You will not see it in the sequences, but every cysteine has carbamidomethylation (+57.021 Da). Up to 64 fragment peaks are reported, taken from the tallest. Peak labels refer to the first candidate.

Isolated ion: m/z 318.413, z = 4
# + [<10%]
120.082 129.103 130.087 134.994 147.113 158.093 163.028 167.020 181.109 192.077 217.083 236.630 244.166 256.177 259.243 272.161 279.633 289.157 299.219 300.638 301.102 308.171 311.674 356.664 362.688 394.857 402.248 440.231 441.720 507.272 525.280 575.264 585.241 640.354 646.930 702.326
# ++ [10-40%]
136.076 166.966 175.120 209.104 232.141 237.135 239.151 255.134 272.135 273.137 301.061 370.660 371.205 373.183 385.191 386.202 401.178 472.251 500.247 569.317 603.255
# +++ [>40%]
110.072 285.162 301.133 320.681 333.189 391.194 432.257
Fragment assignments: y1 +R = 175.12, y2 +G = 232.14, y3 +T = 333.19, y4 +V = 432.26, y5 +H = 569.32, y5++ = 285.16, y6 +A = 640.35, y6++ = 320.68, y7++ +M = 386.20, y10+++ +RDE = 391.19, b2 +VR = 256.18, b3 +D = 371.21, b4 +E = 500.25, b6 +MA = 702.33, y1-NH3 = 158.09, y6-H2O++ = 311.67, y8-H2O++ = 441.72, b2-NH3 = 239.15, a4 = 472.25, int AH-CO = 181.11, int AH = 209.10, int HV = 237.14, int RD = 272.14, int AHV = 308.17, int RDE = 401.18, immonium H = 110.07
What it could be:
1. VRDEMAHVTGR 99%
Modifications: none | Calculated monoisotopic mass: 1269.6248 Da | Intensity explained: 63% | Order not shown by the fragments: none

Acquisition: Sample organism: Homo sapiens. Enzyme used for proteolysis: trypsin. Fragmentation was carried out by HCD.